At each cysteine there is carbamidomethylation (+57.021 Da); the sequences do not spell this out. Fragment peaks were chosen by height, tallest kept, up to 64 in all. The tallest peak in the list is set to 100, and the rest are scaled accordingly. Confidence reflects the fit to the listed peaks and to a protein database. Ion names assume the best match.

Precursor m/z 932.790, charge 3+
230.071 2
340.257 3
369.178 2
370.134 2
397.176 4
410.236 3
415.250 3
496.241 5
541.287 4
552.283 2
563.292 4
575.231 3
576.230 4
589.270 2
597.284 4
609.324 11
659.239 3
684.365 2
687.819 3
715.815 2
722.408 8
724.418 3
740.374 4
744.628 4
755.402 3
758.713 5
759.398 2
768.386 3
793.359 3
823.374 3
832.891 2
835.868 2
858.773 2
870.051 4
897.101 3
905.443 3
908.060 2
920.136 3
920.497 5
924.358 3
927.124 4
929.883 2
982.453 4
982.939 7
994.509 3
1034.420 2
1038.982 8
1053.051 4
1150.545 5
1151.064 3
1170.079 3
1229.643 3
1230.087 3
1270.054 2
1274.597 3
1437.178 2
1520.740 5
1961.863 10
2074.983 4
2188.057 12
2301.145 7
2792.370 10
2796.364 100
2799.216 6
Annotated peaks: 609.324 is b7, 722.408 is b8, 927.124 is precursor-NH3³⁺, 1151.064 is y18²⁺, 2074.983 is y16, 2188.057 is y17, 2301.145 is y18, 2796.364 is precursor
Best hit: LGPNGGLLYCMEYLEANLDWLRAK (uncertain)

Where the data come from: The sample derives from Mus musculus. Conditions of this sample: material: sperm from caudal epididymis; time: 8 weeks old; multiplexed genotypes: Tmem232 knockout and wild type. The digestion used trypsin. Instrument of acquisition: timsTOF Pro. The software merged each recognised isotope cluster into one peak at charge 1.